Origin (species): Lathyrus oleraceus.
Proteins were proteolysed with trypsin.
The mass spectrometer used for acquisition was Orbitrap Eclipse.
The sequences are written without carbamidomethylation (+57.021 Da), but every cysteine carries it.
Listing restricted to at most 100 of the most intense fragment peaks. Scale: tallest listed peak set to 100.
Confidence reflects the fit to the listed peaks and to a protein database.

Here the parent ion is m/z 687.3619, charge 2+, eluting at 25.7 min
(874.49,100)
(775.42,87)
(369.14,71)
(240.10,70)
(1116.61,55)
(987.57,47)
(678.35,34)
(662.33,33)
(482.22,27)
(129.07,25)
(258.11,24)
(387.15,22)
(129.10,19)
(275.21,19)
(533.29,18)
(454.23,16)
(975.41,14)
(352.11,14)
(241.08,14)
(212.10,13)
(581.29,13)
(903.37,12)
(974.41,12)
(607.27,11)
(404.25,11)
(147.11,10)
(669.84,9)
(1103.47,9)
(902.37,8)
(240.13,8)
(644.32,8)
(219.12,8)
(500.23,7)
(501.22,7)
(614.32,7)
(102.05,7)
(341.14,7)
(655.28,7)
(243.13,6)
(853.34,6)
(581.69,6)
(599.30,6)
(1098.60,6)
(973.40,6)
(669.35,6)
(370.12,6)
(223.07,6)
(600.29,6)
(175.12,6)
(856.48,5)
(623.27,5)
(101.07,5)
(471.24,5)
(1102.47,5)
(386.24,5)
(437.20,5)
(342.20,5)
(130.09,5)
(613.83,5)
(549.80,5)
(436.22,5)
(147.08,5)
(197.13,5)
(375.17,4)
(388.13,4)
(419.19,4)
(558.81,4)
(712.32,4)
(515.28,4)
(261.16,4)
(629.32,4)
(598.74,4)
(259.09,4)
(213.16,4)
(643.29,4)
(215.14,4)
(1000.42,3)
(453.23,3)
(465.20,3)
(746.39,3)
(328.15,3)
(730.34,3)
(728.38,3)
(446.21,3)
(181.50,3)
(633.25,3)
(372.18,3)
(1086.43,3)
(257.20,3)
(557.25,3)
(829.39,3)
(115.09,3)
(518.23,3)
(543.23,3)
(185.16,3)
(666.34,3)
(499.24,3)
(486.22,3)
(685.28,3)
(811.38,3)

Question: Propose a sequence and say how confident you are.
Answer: EQEIVLEEEKK 0.99

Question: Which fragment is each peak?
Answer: 874.49 [y7], 775.42 [y6], 369.14 [b3-18], 240.10 [b2-18], 1116.61 [y9], 987.57 [y8], 678.35 [precursor-18^2], 662.33 [y5], 482.22 [b4-18], 258.11 [b2], 387.15 [b3], 129.10 [y1-18], 275.21 [y2], 533.29 [y4], 241.08 [b2-17], 581.29 [b5-18], 404.25 [y3], 147.11 [y1], 644.32 [y5-18], 500.23 [b4], 501.22 [int(LEEE)], 614.32 [y10-17^2], 102.05 [a1], 243.13 [int(EI)], 599.30 [b5], 1098.60 [y9-18], 370.12 [b3-17], 856.48 [y7-18], 101.07 [imm(Q)], 471.24 [int(VLEE)], 386.24 [y3-18], 342.20 [int(EIV)], 130.09 [y1-17], 613.83 [y10-18^2], 549.80 [y9-18^2], 388.13 [int(EEE)], 558.81 [y9^2], 515.28 [y4-18], 259.09 [int(EE)], 213.16 [int(IV)], 215.14 [int(EI-28)], 372.18 [int(LEE)], 257.20 [y2-18], 185.16 [int(IV-28)]

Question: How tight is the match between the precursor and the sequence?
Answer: The error is +0.5 ppm relative to the theoretical m/z of 687.3616.

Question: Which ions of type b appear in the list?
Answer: b2, b3, b4 and b5.